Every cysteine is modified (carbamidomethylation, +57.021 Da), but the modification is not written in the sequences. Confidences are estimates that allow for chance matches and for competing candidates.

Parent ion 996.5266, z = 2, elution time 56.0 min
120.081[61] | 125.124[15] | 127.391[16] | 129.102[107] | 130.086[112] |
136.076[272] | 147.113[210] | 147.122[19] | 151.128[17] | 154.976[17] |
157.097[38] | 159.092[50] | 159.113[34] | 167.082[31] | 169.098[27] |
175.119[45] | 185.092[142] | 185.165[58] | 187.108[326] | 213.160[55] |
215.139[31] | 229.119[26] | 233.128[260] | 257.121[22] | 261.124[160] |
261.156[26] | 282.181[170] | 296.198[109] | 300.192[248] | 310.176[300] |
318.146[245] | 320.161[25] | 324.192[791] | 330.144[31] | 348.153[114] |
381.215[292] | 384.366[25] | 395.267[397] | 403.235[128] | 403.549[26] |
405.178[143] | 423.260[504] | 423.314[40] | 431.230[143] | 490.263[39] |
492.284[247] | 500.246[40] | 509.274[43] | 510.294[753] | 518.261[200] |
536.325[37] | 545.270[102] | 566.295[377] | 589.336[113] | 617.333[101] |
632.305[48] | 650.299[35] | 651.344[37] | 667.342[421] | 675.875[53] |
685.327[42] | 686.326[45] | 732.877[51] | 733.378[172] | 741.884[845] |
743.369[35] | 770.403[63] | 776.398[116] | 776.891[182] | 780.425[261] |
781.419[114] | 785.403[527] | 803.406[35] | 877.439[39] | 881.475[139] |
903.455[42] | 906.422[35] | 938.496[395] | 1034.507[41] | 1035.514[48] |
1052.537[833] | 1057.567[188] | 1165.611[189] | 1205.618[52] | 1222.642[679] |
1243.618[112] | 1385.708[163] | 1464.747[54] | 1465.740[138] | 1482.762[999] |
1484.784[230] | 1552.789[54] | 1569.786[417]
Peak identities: 1482.762 = y14, 741.884 = y14^2, 1052.537 = y10, 324.192 = b3, 510.294 = b5, 1222.642 = y12, 785.403 = y15^2, 423.260 = b4, 667.342 = y6, 1569.786 = y15, 395.267 = a4, 938.496 = y9, 566.295 = y5, 187.108 = internal-VS, 310.176 = y2, 381.215 = y3, 136.076 = immonium Y, 780.425 = y7, 233.128 = internal-PY-CO, 300.192 = internal-LVS, 492.284 = b5-H2O, 318.146 = internal-PYG, 147.113 = y1, 518.261 = y10-NH3^2, 776.891 = y15-NH3^2, 733.378 = y14-NH3^2, 282.181 = internal-LVS-H2O, 1385.708 = y13, 261.124 = internal-PY, 431.230 = internal-PYGL, 405.178 = internal-SPYG, 185.092 = internal-SP, 881.475 = y8, 776.398 = y15-H2O^2, 348.153 = internal-SPY, 589.336 = b6-H2O, 130.086 = y1-NH3, 296.198 = a3, 129.102 = y1-H2O, 545.270 = internal-PYGLN, 770.403 = b7, 185.165 = internal-VL-CO, 213.160 = internal-VL, 1464.747 = y14-H2O, 1205.618 = y12-NH3, 732.877 = y14-H2O^2, 1035.514 = y10-NH3, 509.274 = y4, 157.097 = internal-SP-CO, 159.113 = internal-VS-CO, 330.144 = internal-SPY-H2O, 167.082 = internal-SP-H2O, 215.139 = internal-TL, 169.098 = internal-VS-H2O
Proposed peptide: [Gln->pyro-Glu]-QVLVSPYGLNGTLTGQAYK
Estimated probability: 0.99
Molecular formula: C91H142N22O28
Monoisotopic mass: 1991.0364 Da
Precursor mass error: +1.1 ppm
Intensity explained: 86%
Bond coverage: 15 of 18
Protein: Mediator of RNA polymerase II transcription subunit 13-like (MED13L, Q71F56)
Measured neutral mass: 1991.039 Da
Residues the ladder does not order: Q1-L3, G8-L9

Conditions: Sample species: Homo sapiens. For these spectra the fragmentation method was HCD.